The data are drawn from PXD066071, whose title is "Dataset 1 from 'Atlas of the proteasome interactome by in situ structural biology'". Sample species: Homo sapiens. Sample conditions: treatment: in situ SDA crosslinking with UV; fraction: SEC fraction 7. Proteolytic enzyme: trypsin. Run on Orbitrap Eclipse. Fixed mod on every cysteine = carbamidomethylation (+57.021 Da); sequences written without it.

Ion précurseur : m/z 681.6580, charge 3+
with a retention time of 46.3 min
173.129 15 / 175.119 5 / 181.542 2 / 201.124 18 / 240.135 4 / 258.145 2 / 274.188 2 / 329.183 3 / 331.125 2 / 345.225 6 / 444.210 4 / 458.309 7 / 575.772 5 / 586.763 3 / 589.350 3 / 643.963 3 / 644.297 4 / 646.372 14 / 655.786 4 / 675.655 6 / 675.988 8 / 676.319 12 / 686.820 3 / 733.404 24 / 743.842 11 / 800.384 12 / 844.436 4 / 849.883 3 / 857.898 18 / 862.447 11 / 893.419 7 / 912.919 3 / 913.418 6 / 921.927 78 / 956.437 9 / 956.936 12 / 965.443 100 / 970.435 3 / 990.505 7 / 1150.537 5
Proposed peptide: not identified